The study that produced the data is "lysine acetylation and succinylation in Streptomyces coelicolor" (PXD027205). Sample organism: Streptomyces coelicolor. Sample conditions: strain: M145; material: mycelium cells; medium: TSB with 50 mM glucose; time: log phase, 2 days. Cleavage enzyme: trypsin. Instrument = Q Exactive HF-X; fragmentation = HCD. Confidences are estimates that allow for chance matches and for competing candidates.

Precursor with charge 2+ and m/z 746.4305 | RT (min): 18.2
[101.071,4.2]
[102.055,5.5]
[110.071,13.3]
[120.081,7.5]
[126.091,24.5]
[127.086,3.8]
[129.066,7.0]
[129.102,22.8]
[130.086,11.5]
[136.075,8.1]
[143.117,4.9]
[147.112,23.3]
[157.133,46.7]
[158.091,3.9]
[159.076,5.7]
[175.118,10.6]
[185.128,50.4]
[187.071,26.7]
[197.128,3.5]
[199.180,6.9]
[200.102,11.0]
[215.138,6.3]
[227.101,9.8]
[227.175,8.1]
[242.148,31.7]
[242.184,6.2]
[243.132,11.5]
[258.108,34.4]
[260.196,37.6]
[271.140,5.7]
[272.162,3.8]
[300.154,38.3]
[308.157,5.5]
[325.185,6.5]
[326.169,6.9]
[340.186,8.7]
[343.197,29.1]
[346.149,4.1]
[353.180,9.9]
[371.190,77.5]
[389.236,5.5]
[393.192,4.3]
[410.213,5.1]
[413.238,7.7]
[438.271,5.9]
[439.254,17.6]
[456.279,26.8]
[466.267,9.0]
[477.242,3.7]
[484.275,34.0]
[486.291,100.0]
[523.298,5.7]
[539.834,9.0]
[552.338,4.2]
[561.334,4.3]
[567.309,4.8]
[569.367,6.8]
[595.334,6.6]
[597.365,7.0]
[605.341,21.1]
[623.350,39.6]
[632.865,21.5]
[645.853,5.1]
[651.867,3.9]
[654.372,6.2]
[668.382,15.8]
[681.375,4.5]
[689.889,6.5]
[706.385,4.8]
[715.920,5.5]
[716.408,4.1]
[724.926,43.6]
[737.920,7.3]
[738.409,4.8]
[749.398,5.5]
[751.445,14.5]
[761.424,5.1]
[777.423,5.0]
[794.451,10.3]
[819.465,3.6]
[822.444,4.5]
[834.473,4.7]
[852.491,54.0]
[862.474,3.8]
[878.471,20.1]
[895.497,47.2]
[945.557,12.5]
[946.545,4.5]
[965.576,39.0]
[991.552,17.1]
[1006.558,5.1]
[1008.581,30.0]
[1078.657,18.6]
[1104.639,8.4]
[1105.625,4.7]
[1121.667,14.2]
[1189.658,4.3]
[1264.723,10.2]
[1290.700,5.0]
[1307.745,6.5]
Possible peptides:
1) LAGELITK[+43.0058]HPELK	90%
Mods: carbamylation on K8 | Calculated monoisotopic mass: 1490.8457 Da | Intensity explained: 73% | Backbone bonds with an ion: 12 of 12 | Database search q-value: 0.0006 | Protein's organism: Streptomyces coelicolor | Order not shown by the fragments: none
Peak annotations: 486.291 -> y4 | 371.190 -> b4 | 852.491 -> b8-NH3 | 185.128 -> b2 | 895.497 -> y7 | 157.133 -> a2 | 623.350 -> y5 | 300.154 -> int(GEL) | 260.196 -> y2 | 258.108 -> int(AGE) | 484.275 -> b5 | 242.148 -> b3 | 1008.581 -> y8 | 343.197 -> a4 | 456.279 -> a5 | 187.071 -> int(GE) | 147.112 -> y1 | 129.102 -> y1-H2O | 605.341 -> y5-H2O | 878.471 -> y7-NH3 | 991.552 -> y8-NH3 | 1121.667 -> y9 | 110.071 -> imm(H) | 130.086 -> y1-NH3 | 243.132 -> int(EL) | 794.451 -> y6 | 353.180 -> b4-H2O | 227.101 -> int(PE) | 466.267 -> b5-H2O | 340.186 -> int(PEL) | 1104.639 -> y9-NH3 | 227.175 -> int(LI) | 413.238 -> int(GELI) | 737.920 -> precursor-NH3++ | 597.365 -> b6 | 129.066 -> int(AG) | 199.180 -> int(LI-CO) | 569.367 -> a6 | 689.889 -> y12++ | 215.138 -> int(IT) | 654.372 -> y11++ | 242.184 -> y2-H2O | 159.076 -> int(GE-CO) | 523.298 -> int(ITK[+43.0058]H) | 102.055 -> imm(E) | 389.236 -> y3 | 410.213 -> int(TK[+43.0058]H) | 645.853 -> y11-NH3++ | 1006.558 -> b9 | 1290.700 -> y11-NH3 | 777.423 -> y6-NH3 | 681.375 -> y12-NH3++ | 561.334 -> y9++ | 101.071 -> int(AG-CO) | 552.338 -> y9-H2O++ | 477.242 -> int(HPEL) | 197.128 -> int(IT-H2O)